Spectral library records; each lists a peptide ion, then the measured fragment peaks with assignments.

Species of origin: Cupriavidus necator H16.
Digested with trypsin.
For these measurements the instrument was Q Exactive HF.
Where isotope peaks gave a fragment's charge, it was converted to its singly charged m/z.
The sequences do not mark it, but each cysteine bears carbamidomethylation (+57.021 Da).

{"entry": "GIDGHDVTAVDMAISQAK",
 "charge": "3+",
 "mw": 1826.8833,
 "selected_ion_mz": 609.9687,
 "productMz": [129.103, 120.081, 104.053, 433.241, 210.217, 617.366, 715.446, 187.144, 143.118, 261.091, 110.071, 175.120, 866.398, 101.071, 390.136, 233.096, 147.113, 863.428, 185.092, 546.325, 218.150, 130.087, 616.378, 200.140, 318.113, 957.571, 219.079, 329.183, 185.128, 247.075, 503.295, 213.087, 188.074, 171.077, 141.102, 159.092, 848.379, 215.140, 157.134, 501.304, 136.076, 115.087, 227.140, 169.097, 216.099, 595.244, 171.112, 145.097, 1080.477, 173.129, 305.266, 102.055, 183.112, 404.226, 185.166, 197.130, 480.220, 694.312, 241.158, 215.104, 173.092, 240.135, 124.040, 828.525],
 "RelativeIntensity": [100.0, 79.5, 75.0, 71.7, 64.1, 60.1, 55.4, 53.7, 53.3, 49.6, 47.5, 45.8, 45.3, 44.6, 44.1, 41.4, 40.8, 38.8, 38.7, 38.4, 36.8, 32.1, 29.0, 26.4, 24.4, 24.0, 22.9, 22.8, 22.1, 21.9, 21.7, 21.2, 20.5, 20.5, 20.0, 18.1, 17.6, 17.4, 16.7, 16.6, 16.3, 16.0, 15.3, 15.2, 15.1, 14.8, 14.8, 14.6, 14.6, 14.4, 14.2, 14.1, 14.1, 13.8, 13.6, 13.5, 13.2, 13.1, 12.8, 12.7, 12.7, 12.5, 12.3, 11.6],
 "label": ["y1-H2O", "", "imm. M", "y4", "", "y6", "", "", "a2", "", "imm. H", "", "b9", "imm. Q", "", "", "y1", "y8", "", "y5", "y2", "y1-NH3", "", "y2-H2O", "internal DMA", "", "", "y3-NH3", "", "", "", "", "", "", "", "", "b9-H2O", "", "", "", "", "", "", "", "", "b6", "b2", "", "b11", "", "", "", "", "", "", "", "b5", "b7", "", "", "", "", "", ""]}
Confidence: high, 99%

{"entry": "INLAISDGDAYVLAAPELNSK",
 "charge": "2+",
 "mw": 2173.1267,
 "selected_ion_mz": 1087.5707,
 "productMz": [228.134, 687.367, 341.218, 412.257, 299.172, 758.404, 348.189, 942.522, 461.273, 227.103, 829.438, 185.129, 367.236, 200.140, 211.108, 395.229, 183.113, 147.113, 1041.595, 1649.786, 129.103, 340.186, 1447.752, 760.154, 296.196, 545.632, 590.323, 645.509, 146.197, 213.161, 115.315],
 "RelativeIntensity": [100.0, 85.4, 60.0, 43.1, 34.6, 28.5, 17.0, 15.3, 13.6, 12.5, 11.8, 11.7, 11.7, 11.1, 10.6, 10.3, 7.8, 7.6, 7.3, 6.9, 6.9, 6.2, 6.1, 6.0, 5.5, 4.9, 4.6, 4.5, 4.4, 4.4, 3.5],
 "label": ["b2", "y6", "b3", "b4", "internal NLA", "y7", "y3", "y9", "y4", "internal PE", "y8", "internal LA", "", "a2", "b2-NH3", "b4-NH3", "", "y1", "y10", "y16", "y1-H2O", "internal PEL", "y14", "", "", "", "y5", "", "", "internal VL", ""]}
Confidence: high, 99%